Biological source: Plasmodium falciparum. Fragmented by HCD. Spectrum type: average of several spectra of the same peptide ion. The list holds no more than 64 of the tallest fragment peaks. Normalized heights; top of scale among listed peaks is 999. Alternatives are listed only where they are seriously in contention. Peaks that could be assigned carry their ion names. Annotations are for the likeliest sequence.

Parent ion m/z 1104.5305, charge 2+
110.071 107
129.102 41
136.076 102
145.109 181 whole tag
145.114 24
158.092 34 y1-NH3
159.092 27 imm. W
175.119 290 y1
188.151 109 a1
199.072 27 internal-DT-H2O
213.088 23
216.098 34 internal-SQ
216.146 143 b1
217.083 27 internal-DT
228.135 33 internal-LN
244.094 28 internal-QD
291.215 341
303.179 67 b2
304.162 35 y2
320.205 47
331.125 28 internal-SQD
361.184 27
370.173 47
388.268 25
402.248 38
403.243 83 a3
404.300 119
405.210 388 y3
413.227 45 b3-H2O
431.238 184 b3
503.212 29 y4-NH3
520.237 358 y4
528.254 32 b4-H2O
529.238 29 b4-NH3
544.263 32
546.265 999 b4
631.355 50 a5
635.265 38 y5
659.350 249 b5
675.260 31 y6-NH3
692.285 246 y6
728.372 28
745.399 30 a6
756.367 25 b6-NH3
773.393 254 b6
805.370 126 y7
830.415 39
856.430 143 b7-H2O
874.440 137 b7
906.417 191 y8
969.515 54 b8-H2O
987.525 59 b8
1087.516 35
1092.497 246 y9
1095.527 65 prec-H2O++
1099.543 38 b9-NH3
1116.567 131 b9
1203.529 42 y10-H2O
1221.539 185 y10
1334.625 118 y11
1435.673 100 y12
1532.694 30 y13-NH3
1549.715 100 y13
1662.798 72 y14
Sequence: [iTRAQ4plex]-ASQDLNTLEWTIGDDTER
Certainty: near certain
Also possible: nothing close
Intensity explained: 85% | Bond coverage: 17 of 17